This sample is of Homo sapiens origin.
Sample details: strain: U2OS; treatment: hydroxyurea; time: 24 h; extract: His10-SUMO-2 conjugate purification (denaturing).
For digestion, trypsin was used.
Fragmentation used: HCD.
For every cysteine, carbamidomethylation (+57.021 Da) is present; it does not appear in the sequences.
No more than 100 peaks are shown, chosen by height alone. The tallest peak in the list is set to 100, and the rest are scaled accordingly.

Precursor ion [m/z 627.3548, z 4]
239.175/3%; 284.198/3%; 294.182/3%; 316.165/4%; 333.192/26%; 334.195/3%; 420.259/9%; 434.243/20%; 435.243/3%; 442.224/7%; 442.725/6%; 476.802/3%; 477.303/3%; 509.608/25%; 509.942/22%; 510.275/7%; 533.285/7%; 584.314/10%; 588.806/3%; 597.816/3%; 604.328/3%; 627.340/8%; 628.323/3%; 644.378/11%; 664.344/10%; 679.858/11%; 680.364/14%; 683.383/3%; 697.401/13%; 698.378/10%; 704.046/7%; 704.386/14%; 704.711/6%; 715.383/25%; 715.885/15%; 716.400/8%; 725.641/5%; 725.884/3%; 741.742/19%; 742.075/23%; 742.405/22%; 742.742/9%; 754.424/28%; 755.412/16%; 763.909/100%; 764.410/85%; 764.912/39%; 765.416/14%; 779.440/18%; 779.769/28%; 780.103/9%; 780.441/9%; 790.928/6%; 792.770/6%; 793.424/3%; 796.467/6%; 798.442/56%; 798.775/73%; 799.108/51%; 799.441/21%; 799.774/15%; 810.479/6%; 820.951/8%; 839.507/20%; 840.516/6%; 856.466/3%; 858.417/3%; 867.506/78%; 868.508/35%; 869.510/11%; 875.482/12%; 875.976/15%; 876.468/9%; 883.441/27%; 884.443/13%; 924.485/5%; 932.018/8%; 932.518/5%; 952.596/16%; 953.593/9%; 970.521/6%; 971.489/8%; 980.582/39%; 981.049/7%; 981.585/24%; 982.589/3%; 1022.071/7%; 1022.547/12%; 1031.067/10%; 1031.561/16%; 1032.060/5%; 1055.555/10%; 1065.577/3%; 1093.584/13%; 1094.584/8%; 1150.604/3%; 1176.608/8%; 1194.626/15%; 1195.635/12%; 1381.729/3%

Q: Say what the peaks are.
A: y2 +WK at 333.192, y3 +T at 434.243, y5 +PL at 644.378, y9 at 1055.555, y11^2 +FR at 679.858, y12^2 +A at 715.383, y13^2 +P at 763.909, y13^3 at 509.608, y18^3 at 704.046, y19^3 +I at 741.742, y20^3 +L at 779.440, y21^3 +G at 798.442, b3 +LGL at 284.198, b7 at 796.467, b8 +A at 867.506, b9 +L at 980.582, b17^2 at 932.018, y2-NH3 at 316.165, y10-NH3 at 1194.626, y10-NH3^2 at 597.816, a8 at 839.507, a9 at 952.596, y2 13C at 334.195, y3 13C at 435.243, y13^3 13C at 509.942, y13^3 13C2 at 510.275, y11^2 13C at 680.364, y18^3 13C at 704.386, y12^2 13C at 715.885, y19^3 13C at 742.075, y19^3 13C2 at 742.405, y19^3 13C3 at 742.742, y13^2 13C at 764.410, y13^2 13C2 at 764.912, y13^2 13C3 at 765.416, y20^3 13C at 779.769, y20^3 13C2 at 780.103, y20^3 13C3 at 780.441, y21^3 13C at 798.775, y21^3 13C2 at 799.108, y21^3 13C3 at 799.441, a8 13C at 840.516, b8 13C at 868.508, b8 13C2 at 869.510, b17^2 13C at 932.518, a9 13C at 953.593, b9 13C at 981.585, b9 13C2 at 982.589, y10-NH3 13C at 1195.635

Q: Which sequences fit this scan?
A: LGLINREALPAFRPEANPLTWK - 0.99

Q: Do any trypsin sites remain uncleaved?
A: Missed after R6; count 1.